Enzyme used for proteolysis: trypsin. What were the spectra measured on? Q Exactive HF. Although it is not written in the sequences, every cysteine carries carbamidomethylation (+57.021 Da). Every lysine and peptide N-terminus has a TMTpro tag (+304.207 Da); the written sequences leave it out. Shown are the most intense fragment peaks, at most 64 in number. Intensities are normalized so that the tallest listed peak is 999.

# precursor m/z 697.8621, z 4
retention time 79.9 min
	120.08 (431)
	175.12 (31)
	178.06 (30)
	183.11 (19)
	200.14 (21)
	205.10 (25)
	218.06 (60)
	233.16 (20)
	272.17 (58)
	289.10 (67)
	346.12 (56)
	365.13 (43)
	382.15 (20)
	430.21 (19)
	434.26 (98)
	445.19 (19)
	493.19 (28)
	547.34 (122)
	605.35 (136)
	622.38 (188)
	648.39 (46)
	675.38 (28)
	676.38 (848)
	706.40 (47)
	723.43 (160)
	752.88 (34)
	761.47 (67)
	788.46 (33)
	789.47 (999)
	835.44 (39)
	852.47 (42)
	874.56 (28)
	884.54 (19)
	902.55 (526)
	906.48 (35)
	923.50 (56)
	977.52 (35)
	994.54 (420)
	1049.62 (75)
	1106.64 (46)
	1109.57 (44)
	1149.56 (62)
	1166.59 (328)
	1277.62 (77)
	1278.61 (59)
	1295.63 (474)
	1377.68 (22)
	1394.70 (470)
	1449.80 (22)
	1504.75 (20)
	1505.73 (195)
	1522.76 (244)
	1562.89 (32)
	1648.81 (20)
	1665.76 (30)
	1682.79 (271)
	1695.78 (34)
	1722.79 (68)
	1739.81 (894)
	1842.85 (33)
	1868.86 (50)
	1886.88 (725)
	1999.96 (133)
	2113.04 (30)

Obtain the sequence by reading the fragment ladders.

Taking the precursor at m/z 697.8621 with its charge of 4+, we get a neutral mass of 2787.419 Da.

From the C-terminus, the y series, with water plus one proton (19.018) as its origin:
y1 175.12: +156.10 = R
y2 272.17: +97.05 = P
y? 622.38: +350.21 = an unassigned stretch
y? 723.43: +101.05 = T
y? 852.47: +129.04 = E
y? 923.50: +71.03 = A
y? 994.54: +71.04 = A
y? 1109.57: +115.03 = D
y? 1166.59: +57.02 = G
y? 1295.63: +129.04 = E
y? 1394.70: +99.07 = V
y? 1522.76: +128.06 = Q
y? 1682.79: +160.03 = C(+57.02)
y? 1739.81: +57.02 = G
y? 1886.88: +147.07 = F
y? 1999.96: +113.08 = L/I
y? 2113.04: +113.08 = L/I
Mass difference, last y ion to MH+: 675.39 = an unassigned stretch

The b series is read from the N-terminus and starts from a proton (1.007):
b1 434.26: +433.25 = E with the terminal +304.21
b2 547.34: +113.08 = L/I
b3 676.38: +129.04 = E
b4 789.47: +113.09 = L/I
b5 902.55: +113.08 = L/I
b6 1049.62: +147.07 = F
b7 1106.64: +57.02 = G

The steps fix ELELLFGCQVEGDAAET{350.21}PR, where a mass stands for residues that they leave open. Any L could be I.

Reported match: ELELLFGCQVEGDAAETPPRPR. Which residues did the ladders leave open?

- PPR: calculated 350.207, observed 350.21
The peptide's calculated mass is 2787.419 Da.

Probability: 99%
Fragment ions: 120.08: imm F, 175.12: y1, 205.10: int FG, 218.06: int GC, 272.17: y2, 289.10: int CQ, 346.12: int GCQ, 365.13: int FGC, 434.26: b1, 445.19: int GCQV, 493.19: int FGCQ, 547.34: b2, 605.35: y5-NH3, 622.38: y5, 648.39: a3, 676.38: b3, 706.40: y6-NH3, 723.43: y6, 752.88: y14-H2O 2+, 761.47: a4, 789.47: b4, 835.44: y7-NH3, 852.47: y7, 874.56: a5, 884.54: b5-H2O, 902.55: b5, 906.48: y8-NH3, 923.50: y8, 977.52: y9-NH3, 994.54: y9, 1049.62: b6, 1106.64: b7, 1109.57: y10, 1149.56: y11-NH3, 1166.59: y11, 1277.62: y12-H2O, 1278.61: y12-NH3, 1295.63: y12, 1377.68: y13-NH3, 1394.70: y13, 1504.75: y14-H2O, 1505.73: y14-NH3, 1522.76: y14, 1665.76: y15-NH3, 1682.79: y15, 1722.79: y16-NH3, 1739.81: y16, 1868.86: y17-H2O, 1886.88: y17, 1999.96: y18, 2113.04: y19